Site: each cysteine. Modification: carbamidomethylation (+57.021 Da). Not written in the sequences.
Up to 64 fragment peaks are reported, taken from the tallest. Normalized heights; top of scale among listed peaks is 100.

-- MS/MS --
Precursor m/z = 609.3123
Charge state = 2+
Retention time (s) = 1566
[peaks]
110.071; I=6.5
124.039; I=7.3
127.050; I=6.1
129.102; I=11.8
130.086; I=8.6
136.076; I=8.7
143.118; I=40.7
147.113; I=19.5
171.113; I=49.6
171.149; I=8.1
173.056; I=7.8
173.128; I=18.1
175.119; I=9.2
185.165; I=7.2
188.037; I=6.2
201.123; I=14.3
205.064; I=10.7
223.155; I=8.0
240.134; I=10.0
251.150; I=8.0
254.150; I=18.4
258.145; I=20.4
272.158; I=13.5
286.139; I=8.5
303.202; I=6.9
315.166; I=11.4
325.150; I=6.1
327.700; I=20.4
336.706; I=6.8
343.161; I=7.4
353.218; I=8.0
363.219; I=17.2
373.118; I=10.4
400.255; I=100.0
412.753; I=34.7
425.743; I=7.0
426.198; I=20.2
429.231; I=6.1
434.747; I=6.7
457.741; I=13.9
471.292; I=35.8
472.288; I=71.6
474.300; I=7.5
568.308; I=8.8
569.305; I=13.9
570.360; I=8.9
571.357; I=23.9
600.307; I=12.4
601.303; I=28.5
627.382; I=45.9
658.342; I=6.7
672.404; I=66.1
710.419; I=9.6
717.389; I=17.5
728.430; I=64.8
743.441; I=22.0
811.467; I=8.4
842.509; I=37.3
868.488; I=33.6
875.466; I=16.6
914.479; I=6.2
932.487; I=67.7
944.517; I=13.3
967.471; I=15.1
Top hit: N(deam)GIGM(ox)TGVAPGVK (very strong)
Modified residues: deamidation on N1 and oxidation on M5 | Formula: C51H88N14O18S | Share of listed intensity explained: 46% | Cleavages seen: 10 of 12 | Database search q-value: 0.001 | Observed mass: 1216.610 Da | Order not fixed by the main ion series: N1-G2, G11-V12
Marked peaks:
- y1-18, 129.102
- y1-17, 130.086
- y1, 147.113
- b2, 173.056
- int PGV, 254.150
- a3, 258.145
- b3, 286.139
- y3, 303.202
- a4, 315.166
- b4-18, 325.150
- b4, 343.161
- y4, 400.255
- b5-64, 426.198
- y9-18^2, 429.231
- y10-18^2, 457.741
- y5, 471.292
- y6, 570.360
- prec-18^2, 600.307
- y7, 627.382
- y8-18, 710.419
- y8, 728.430
- y9-64, 811.467
- y10-64, 868.488
- y9, 875.466
- y10-18, 914.479
- y10, 932.487

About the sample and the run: The protease here was trypsin. The peptide ions were fragmented by HCD; the mass spectrometer was Orbitrap Exploris 480.